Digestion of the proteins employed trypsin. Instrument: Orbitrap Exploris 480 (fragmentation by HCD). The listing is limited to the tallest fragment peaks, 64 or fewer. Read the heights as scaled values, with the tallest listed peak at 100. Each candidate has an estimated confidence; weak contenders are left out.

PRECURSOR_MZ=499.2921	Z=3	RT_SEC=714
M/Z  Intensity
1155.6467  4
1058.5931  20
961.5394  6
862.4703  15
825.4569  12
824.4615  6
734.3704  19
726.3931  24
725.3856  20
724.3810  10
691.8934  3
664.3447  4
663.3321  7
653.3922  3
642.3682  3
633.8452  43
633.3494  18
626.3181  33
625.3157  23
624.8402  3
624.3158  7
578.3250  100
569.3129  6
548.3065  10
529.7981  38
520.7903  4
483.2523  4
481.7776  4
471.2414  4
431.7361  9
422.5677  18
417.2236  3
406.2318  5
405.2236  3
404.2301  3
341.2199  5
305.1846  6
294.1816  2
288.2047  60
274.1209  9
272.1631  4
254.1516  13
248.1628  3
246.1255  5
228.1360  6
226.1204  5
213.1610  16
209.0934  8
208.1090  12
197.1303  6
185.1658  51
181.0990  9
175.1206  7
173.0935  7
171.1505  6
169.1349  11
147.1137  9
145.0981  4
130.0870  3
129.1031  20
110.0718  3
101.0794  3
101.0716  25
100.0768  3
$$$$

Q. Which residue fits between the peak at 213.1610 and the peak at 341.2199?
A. The spacing comes out at 128.0589. That corresponds to glutamine (Q), residue mass 128.0586.

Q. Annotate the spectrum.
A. {"immonium Q": 101.0716, "y1-H2O": 129.1031, "y1-NH3": 130.0870, "int. AT-CO": 145.0981, "y1": 147.1137, "int. PV-CO": 169.1349, "int. AT": 173.0935, "a2": 185.1658, "int. PV": 197.1303, "b2": 213.1610, "int. QP": 226.1204, "int. VQ": 228.1360, "y2": 248.1628, "int. PPV": 294.1816, "y3": 305.1846, "b3": 341.2199, "y4": 406.2318, "y9 2+": 431.7361, "y11-H2O 2+": 520.7903, "y11 2+": 529.7981, "y6": 548.3065, "y12-H2O 2+": 569.3129, "y12 2+": 578.3250, "y13-H2O 2+": 633.3494, "y13-NH3 2+": 633.8452, "y7": 663.3321, "y14 2+": 691.8934, "y8": 734.3704, "y9": 862.4703, "y10": 961.5394, "y11": 1058.5931, "y12": 1155.6467}

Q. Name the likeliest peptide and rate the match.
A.
- LVQPPVKADAATGTK, probability 0.99

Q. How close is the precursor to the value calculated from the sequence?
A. The calculated value is m/z 499.2875, and the resulting error is +9.3 ppm.

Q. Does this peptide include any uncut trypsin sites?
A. 1 (after K7).

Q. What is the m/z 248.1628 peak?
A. m/z 248.1628 corresponds to y2, i.e. the last 2 residues (TK), charge 1+.

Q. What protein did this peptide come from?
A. Metalloendopeptidase (C3Y92_14435, A0A4P6HNW1, Solidesulfovibrio carbinolicus), residues 140 to 154.